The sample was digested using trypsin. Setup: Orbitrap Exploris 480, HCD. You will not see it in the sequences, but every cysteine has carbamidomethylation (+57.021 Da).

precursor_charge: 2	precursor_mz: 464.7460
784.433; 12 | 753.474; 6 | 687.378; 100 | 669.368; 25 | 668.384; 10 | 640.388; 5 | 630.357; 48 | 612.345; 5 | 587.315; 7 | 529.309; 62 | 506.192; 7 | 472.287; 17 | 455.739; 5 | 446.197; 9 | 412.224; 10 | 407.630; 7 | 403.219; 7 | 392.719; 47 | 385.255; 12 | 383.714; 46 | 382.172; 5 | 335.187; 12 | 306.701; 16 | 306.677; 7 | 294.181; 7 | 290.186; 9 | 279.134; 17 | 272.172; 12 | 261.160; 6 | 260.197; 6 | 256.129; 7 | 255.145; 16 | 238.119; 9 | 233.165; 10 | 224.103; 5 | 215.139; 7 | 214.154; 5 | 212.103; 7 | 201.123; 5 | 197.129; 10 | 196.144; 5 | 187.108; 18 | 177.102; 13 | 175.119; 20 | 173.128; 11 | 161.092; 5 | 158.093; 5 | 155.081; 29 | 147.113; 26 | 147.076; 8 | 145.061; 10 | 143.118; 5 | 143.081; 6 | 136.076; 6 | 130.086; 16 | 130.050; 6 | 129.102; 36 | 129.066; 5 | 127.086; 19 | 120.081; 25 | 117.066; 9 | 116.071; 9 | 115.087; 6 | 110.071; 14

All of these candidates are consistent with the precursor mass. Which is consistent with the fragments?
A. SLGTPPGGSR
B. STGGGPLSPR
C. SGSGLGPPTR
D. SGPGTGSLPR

D
A count of matched b and y ions gives 2 for A, 3 for B, 5 for C and 10 for D.

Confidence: secure, 99%
Peak annotations: 117.066 a(2) | 127.086 internal GP-CO | 145.061 b(2) | 155.081 internal GP | 158.093 y(1)-NH3 | 173.128 internal SL-CO | 175.119 y(1) | 201.123 internal SL | 212.103 internal GPG | 224.103 b(3)-H2O | 238.119 internal PGT-H2O | 255.145 y(2)-NH3 | 256.129 internal PGT | 272.172 y(2) | 306.677 y(6)-H2O²⁺ | 335.187 y(7)-H2O²⁺ | 382.172 b(5)-H2O | 383.714 y(8)-H2O²⁺ | 385.255 y(3) | 392.719 y(8)²⁺ | 412.224 y(9)-H2O²⁺ | 455.739 precursor-H2O²⁺ | 472.287 y(4) | 529.309 y(5) | 612.345 y(6)-H2O | 630.357 y(6) | 669.368 y(7)-H2O | 687.378 y(7) | 784.433 y(8)